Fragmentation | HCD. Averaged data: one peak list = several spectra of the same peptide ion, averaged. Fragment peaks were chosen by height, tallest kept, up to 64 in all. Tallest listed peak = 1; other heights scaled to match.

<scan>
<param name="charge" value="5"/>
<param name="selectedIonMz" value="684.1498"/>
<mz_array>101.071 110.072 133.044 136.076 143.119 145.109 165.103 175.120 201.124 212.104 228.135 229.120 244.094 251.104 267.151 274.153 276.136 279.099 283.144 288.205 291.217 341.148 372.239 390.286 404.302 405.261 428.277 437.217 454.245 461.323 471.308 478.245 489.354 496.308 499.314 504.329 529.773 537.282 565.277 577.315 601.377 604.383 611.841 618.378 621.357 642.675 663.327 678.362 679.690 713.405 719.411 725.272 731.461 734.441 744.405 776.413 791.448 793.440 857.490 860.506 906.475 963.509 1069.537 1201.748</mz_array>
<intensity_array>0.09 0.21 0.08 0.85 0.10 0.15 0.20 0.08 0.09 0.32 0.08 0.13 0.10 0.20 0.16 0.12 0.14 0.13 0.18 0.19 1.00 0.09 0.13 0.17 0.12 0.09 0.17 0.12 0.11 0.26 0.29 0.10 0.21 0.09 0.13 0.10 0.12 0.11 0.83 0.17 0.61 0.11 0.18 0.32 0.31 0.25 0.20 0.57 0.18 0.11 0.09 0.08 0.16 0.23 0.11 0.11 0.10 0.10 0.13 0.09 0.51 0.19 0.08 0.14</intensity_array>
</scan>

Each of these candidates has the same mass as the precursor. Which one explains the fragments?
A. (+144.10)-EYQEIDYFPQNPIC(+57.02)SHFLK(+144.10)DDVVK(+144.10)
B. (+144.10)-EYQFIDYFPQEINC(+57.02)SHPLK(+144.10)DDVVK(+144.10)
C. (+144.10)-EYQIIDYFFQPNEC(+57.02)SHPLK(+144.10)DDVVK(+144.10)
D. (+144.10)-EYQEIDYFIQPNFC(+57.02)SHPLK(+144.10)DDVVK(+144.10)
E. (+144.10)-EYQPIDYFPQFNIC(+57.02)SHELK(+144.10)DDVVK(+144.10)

C; (+144.10)-EYQIIDYFFQPNEC(+57.02)SHPLK(+144.10)DDVVK(+144.10). Matches among the b and y ions: 9 for A, 13 for B, 18 for C, 13 for D and 9 for E.

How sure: high, 99%
Fragment matches: 101.071: immonium Q; 110.072: immonium H; 133.044: immonium C(cam); 136.076: immonium Y; 145.109: intact tag; 201.124: int. ID-CO; 212.104: int. PN; 229.120: int. ID; 244.094: int. NE; 251.104: int. DY-CO; 274.153: b1; 276.136: int. FQ; 279.099: int. DY; 291.217: y1; 341.148: int. PNE; 390.286: y2; 437.217: b2; 489.354: y3; 496.308: y6++; 537.282: a3; 565.277: b3; 601.377: y8++; 604.383: y4; 642.675: y14+++; 678.362: b4; 713.405: int. PLK(+144.10)DD; 719.411: y5; 725.272: int. PNEC(+57.02)SH; 791.448: b5; 793.440: y11++; 906.475: b6; 963.509: y14++; 1069.537: b7; 1201.748: y8